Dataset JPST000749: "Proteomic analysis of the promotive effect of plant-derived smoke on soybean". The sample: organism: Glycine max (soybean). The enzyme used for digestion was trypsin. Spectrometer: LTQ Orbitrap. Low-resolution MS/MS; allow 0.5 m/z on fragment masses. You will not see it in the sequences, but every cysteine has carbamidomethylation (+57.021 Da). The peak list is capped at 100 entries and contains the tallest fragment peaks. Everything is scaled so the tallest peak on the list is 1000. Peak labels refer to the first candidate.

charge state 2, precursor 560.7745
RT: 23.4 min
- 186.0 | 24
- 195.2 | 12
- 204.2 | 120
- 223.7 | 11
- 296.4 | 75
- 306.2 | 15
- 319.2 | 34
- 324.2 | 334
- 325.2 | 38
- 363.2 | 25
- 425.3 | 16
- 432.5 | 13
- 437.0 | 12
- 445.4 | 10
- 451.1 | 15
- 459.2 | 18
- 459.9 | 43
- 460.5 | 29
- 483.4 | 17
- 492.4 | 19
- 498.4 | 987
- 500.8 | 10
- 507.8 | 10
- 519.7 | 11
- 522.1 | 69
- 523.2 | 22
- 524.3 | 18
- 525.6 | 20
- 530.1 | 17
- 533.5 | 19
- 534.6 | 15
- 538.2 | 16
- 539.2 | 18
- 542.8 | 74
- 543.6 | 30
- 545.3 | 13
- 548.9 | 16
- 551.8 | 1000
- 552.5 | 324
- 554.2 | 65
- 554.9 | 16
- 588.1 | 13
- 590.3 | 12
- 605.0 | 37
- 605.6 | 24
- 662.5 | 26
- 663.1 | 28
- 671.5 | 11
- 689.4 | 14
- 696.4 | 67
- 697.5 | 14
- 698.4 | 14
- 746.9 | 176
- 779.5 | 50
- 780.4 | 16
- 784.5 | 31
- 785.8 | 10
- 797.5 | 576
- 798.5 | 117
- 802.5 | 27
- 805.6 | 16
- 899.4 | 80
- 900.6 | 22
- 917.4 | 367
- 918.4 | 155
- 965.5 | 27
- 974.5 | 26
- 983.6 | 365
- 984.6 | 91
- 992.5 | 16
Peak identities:
204.2: y2
319.2: y3
696.4: y6
797.5: y7
983.6: y8
324.2: b2
802.5: b6
917.4: b7
974.5: b8
779.5: y7-H2O
965.5: y8-H2O
784.5: b6-H2O
899.4: b7-H2O
296.4: a2
551.8: p-H2O++
697.5: y6 isotope
798.5: y7 isotope
918.4: b7 isotope
984.6: y8 isotope
Hits:
1. HWTYTIDGK	0.99
Mods: none
Molecular formula: C52H73N13O15
Precursor mass error: -0.4 ppm
Matched intensity: 59%
Bond coverage: 6 of 8
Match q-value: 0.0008
Order not shown by the fragments: Y4-I6